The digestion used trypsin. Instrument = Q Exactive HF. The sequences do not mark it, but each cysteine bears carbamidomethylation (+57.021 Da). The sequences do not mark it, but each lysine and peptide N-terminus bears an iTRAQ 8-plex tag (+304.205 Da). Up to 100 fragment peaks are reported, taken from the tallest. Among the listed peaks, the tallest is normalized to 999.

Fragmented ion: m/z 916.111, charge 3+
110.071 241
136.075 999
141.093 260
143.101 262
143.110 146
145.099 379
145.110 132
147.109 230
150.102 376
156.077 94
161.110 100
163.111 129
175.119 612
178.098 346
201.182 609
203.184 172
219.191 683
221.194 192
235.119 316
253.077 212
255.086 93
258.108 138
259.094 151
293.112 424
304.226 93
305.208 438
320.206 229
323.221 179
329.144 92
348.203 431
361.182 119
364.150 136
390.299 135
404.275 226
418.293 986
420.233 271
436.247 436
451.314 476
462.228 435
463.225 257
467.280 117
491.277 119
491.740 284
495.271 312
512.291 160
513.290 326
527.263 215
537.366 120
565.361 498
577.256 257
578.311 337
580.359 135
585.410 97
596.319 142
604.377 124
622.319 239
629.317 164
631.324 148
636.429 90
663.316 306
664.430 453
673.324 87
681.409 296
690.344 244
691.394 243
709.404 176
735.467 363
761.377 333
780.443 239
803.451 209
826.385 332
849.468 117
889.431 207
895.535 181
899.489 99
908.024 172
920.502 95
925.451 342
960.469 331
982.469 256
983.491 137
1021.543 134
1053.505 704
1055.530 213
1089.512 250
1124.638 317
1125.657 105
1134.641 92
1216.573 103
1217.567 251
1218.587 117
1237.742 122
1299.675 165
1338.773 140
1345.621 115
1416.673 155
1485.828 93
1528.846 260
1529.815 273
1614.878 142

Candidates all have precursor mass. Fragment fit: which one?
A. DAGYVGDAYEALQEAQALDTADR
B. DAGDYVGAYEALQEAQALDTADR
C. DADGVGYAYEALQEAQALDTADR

DAGDYVGAYEALQEAQALDTADR, listed as B. How many b and y ions does each candidate match? 17 for A, 20 for B and 18 for C.

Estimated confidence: 0.99
Peak annotations:
* 136.08 = immonium Y
* 175.12 = y1
* 329.14 = int. QEA
* 361.18 = y3
* 364.15 = int. AYE
* 420.23 = b1
* 462.23 = y4
* 491.28 = b2
* 577.26 = y5
* 663.32 = b4
* 690.34 = y6
* 761.38 = y7
* 826.39 = b5
* 889.43 = y8
* 925.45 = b6
* 960.47 = y9
* 982.47 = b7
* 1053.51 = b8
* 1089.51 = y10
* 1216.57 = b9
* 1217.57 = y11
* 1345.62 = b10
* 1416.67 = b11